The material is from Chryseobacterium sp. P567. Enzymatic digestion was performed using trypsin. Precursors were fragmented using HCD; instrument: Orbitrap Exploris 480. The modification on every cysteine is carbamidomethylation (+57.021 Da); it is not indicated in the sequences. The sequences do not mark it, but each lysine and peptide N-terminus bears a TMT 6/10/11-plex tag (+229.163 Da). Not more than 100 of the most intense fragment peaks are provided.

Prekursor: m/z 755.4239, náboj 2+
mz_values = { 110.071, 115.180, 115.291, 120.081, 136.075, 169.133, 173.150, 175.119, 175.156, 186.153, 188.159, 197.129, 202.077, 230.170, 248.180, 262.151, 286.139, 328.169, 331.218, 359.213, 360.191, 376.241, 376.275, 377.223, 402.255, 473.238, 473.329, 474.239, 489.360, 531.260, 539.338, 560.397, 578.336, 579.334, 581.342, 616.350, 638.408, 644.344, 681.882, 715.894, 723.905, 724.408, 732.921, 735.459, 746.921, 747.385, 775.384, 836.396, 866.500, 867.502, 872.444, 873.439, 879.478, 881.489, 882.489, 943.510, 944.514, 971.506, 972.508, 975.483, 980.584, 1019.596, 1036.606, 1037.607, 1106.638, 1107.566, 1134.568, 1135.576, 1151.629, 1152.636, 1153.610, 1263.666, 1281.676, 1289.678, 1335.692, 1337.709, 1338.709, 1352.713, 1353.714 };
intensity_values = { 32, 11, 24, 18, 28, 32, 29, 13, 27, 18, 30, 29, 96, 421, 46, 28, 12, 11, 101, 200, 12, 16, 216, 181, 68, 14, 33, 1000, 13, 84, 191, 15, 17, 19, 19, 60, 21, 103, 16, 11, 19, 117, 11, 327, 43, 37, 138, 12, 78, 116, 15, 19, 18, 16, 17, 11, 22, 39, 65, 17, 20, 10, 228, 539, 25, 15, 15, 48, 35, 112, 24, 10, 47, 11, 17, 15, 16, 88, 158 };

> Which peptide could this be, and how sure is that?
EN(deam)GIMPVYK (very high)

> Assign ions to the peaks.
136.075 immonium Y | 169.133 PV-CO internal | 197.129 PV internal | 230.170 cleaved tag | 286.139 N(deam)GI internal | 328.169 MPV internal | 331.218 a(1) | 359.213 b(1) | 360.191 PVY internal | 376.275 y(1) | 474.239 b(2) | 531.260 b(3) | 539.338 y(2) | 616.350 a(4) | 638.408 y(3) | 644.344 b(4) | 735.459 y(4) | 747.385 a(5) | 775.384 b(5) | 866.500 y(5) | 872.444 b(6) | 943.510 a(7) | 971.506 b(7) | 1036.606 y(7) | 1134.568 b(8) | 1151.629 y(8)

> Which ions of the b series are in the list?
b1, b2, b3, b4, b5, b6, b7 and b8.